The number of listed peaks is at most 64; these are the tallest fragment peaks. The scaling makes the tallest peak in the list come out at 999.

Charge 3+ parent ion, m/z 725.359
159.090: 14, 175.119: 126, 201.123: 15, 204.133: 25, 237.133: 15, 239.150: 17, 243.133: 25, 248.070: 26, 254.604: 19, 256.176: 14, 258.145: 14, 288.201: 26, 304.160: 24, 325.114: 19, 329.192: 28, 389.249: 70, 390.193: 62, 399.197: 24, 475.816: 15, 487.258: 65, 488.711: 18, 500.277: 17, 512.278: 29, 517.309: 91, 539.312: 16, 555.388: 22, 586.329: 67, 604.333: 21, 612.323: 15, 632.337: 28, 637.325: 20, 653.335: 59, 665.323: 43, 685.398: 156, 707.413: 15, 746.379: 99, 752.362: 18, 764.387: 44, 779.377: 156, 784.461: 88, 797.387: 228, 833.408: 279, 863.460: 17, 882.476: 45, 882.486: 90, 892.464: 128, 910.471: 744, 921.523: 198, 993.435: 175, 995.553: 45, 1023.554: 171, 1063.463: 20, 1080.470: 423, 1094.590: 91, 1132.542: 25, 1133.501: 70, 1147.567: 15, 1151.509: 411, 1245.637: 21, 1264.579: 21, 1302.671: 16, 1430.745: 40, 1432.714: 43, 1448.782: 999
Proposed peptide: VRPNADGSLIASC[Carbamidomethyl]SNDQTIR
Estimated confidence: almost certain, 99%
Modifications: carbamidomethylation on C13
Elemental formula: C87H148N30O33S
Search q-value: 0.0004
Species: Nematostella vectensis
Stretches of unproven order: V1-R2, P3-D6, G7-S8
Assigned peaks:
mz,ion
910.471,b9
1080.470,y9
1151.509,y10
833.408,y7
797.387,b8
993.435,y8
1023.554,b10
779.377,b8-H2O
892.464,b9-H2O
175.119,y1
746.379,y6
517.309,y4
1094.590,b11
1133.501,y10-H2O
389.249,y3
390.193,b8-H2O++
653.335,b6
882.476,a9
512.278,b10++
632.337,y5
288.201,y2
248.070,int. SC[Carbamidomethyl]
399.197,b8++
1264.579,y11
752.362,y14-H2O++
488.711,y8-NH3++
239.150,b2-NH3
500.277,y4-NH3
201.123,int. SL
258.145,int. GSL
256.176,b2

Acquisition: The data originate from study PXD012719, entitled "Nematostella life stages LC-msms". This one is from Nematostella vectensis. Protein cleavage by trypsin. Data acquired on Q Exactive. Charge deconvolution was applied to those fragments whose charge was readable.